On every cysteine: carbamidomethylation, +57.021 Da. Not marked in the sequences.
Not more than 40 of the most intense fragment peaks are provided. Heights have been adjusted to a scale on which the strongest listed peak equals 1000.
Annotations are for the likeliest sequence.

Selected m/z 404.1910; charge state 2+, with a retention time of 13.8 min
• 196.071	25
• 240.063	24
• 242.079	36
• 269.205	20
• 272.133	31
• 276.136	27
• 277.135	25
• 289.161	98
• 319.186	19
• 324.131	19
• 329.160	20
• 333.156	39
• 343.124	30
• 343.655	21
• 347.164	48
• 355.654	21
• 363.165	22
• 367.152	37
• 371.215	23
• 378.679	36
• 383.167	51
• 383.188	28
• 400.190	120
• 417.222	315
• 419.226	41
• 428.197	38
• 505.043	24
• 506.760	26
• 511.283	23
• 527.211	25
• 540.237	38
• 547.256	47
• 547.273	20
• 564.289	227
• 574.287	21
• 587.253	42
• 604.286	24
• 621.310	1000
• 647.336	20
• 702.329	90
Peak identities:
289.161 y2 +NR
417.222 y3 +Q
564.289 y4 +F
621.310 y5 +G
272.133 y2-17
400.190 y3-17
547.256 y4-17
604.286 y5-17
276.136 int. FQ
333.156 int. GFQ
Best match: DAGFQNR (99%)
Calculated mass: 806.3671 Da
Order not shown by the fragments: D1-A2, N6-R7

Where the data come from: Organism of origin: Caulobacter vibrioides NA1000. Experimental condition: strain: NA1000; material: whole cells. The proteins had been digested by trypsin. Tandem mass spectra were obtained on timsTOF Pro.